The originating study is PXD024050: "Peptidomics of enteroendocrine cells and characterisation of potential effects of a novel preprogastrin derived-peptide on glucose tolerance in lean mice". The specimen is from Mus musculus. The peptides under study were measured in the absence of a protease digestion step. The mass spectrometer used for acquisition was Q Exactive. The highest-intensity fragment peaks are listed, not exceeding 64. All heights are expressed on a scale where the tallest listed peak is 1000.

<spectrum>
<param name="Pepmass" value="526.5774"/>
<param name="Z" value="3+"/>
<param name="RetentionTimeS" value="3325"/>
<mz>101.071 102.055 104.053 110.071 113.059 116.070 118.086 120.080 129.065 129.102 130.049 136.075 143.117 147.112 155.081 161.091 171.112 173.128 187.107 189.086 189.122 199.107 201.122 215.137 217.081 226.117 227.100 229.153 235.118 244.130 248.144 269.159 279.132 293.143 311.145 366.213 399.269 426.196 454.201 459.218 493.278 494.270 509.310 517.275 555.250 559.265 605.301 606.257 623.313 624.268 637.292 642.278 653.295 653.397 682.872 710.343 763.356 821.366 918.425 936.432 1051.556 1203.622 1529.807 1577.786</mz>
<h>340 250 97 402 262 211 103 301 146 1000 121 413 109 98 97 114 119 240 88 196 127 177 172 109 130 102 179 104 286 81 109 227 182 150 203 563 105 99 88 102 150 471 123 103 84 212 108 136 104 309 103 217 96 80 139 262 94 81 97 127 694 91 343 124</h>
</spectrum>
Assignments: 101.071: Q immonium, 102.055: E immonium, 110.071: H immonium, 161.091: a2, 189.086: b2, 226.117: internal GAP, 269.159: y2, 366.213: y3, 454.201: b4, 494.270: y5, 555.250: b5, 605.301: y6-H2O, 623.313: y6, 624.268: b6-H2O, 642.278: b6, 710.343: y7, 821.366: y8-H2O, 918.425: y9-H2O, 936.432: y9
Plausible peptides:
1. TSQHTSPESEGAPHL (99%)
Theoretical neutral mass: 1576.7118 Da
Precursor mass error: -0.9 ppm
Intensity explained: 34%
Backbone bonds with an ion: 9 of 14
Source protein: Epidermal growth factor receptor kinase substrate 8-like protein 2 (Eps8l2, Q99K30)
Residues the ladder does not order: T1-S2, Q3-H4, P7-E8, G11-A12, H14-L15